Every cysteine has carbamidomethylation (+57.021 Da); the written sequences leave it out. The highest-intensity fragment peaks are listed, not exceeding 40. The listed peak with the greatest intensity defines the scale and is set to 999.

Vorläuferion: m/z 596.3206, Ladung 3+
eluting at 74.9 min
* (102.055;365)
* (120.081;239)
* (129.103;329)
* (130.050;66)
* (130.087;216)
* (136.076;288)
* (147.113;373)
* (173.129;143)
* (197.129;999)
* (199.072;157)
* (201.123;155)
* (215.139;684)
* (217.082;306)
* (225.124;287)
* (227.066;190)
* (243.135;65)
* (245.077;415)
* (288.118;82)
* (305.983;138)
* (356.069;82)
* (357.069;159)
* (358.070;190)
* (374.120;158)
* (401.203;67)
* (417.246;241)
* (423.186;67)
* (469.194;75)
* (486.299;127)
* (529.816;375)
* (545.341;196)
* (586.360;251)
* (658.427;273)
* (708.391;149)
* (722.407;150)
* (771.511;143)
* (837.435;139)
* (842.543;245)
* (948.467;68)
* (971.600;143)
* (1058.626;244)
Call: ELEDELSEAILKGNVK
Reliability: 99%
Runners-up: none close
Modifications: none
Chemical formula: C77H131N19O29
Theoretical neutral mass: 1785.9360 Da
Mass error: +2.2 ppm
Share of listed intensity explained: 71%
Species: Clostridioides difficile
Neutral mass: 1785.940 Da
Residues the ladder does not order: E1-L2, D4-E5, G13-V15
Identified fragments:
  102.055 a1
  129.103 y1-18
  130.087 y1-17
  147.113 y1
  173.129 internal LS-28
  199.072 internal SE-18
  201.123 internal LS
  215.139 a2
  217.082 internal SE
  225.124 b2-18
  227.066 internal ED-18
  243.135 b2
  245.077 internal ED
  288.118 internal SEA
  374.120 internal EDE
  401.203 internal LSEA
  417.246 y4
  469.194 b4-18
  486.299 y9^2
  529.816 y10^2
  545.341 y5
  586.360 y11^2
  658.427 y6
  708.391 y13^2
  771.511 y7
  842.543 y8
  971.600 y9
  1058.626 y10

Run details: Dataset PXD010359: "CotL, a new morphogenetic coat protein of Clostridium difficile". The material is from Clostridioides difficile 630. Conditions of this sample: strain: 630; material: spores; extract: total spore proteins, urea 8 M. The proteins underwent trypsin digestion. The fragmentation method was HCD, and the measurements were made on Q Exactive HF.